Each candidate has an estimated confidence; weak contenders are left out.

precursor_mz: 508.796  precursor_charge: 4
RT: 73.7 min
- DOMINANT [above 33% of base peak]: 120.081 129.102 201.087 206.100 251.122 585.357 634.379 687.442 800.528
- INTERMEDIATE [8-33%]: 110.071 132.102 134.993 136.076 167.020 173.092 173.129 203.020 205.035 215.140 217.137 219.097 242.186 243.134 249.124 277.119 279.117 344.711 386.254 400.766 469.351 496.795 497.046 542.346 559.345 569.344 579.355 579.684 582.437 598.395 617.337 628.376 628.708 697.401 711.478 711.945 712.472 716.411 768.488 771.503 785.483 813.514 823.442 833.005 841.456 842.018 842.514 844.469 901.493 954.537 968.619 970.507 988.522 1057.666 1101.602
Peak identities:
- a2, 251.122
- immonium F, 120.081
- y17(3+), 634.379
- y2-H2O, 201.087
- y16(3+), 585.357
- y6, 687.442
- y7, 800.528
- y14-H2O(2+), 768.488
- int FE-CO, 249.124
- y15(3+), 542.346
- b2, 279.117
- y5, 559.345
- int LE, 243.134
- int FE, 277.119
- int LKKV, 469.351
- y7(2+), 400.766
- y2, 219.097
- y10, 1057.666
- int LE-CO, 215.140
- int LK, 242.186
Potential peptides:
1) MFEARLVQGSILKKVLEA (strong, 90%)
PTMs: none; Molecular formula: C92H158N24O25S; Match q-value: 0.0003; Protein: Proliferating cell nuclear antigen (PCNA, P12004); Protein's organism: Homo sapiens

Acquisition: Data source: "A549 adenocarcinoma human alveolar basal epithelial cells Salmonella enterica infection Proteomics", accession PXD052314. The study's record names Escherichia coli and Homo sapiens. Recorded for this sample: strain: A549; material: cells. No protease digestion was performed before the peptides were measured. Tandem mass spectra were obtained on Orbitrap Exploris 480 by means of HCD fragmentation.